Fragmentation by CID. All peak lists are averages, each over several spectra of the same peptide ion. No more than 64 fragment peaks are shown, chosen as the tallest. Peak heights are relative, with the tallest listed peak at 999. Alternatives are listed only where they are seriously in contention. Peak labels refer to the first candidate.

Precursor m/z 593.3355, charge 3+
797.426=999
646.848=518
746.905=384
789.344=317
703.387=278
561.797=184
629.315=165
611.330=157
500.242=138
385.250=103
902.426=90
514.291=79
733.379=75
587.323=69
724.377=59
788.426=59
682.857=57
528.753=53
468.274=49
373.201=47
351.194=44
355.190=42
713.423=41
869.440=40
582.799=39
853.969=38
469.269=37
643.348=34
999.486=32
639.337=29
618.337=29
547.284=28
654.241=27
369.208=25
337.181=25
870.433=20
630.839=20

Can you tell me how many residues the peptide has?
17 residues long.

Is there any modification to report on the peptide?
Nope.

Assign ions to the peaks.
643.348 y6; 869.440 y8 +PE; 561.797 y10(2+) +PR; 611.330 y11(2+) +V; 646.848 y12(2+) +A; 703.387 y13(2+) +L; 746.905 y14(2+) +S; 797.426 y15(2+) +T; 853.969 y16(2+) +I; 373.201 b4; 788.426 y15-18(2+); 355.190 b4-18; 468.274 b5-18; 587.323 precursor-18(3+); 870.433 y8 M+1

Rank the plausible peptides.
AITSLAVPRPEGARPDK
Confidence: 99%

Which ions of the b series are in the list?
b4.

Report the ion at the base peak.
Assignment for m/z 797.426: y15(2+), i.e. the last 15 residues (TSLAVPRPEGARPDK), charge 2+.

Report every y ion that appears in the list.
y6, y8, y10, y11, y12, y13, y14, y15 and y16.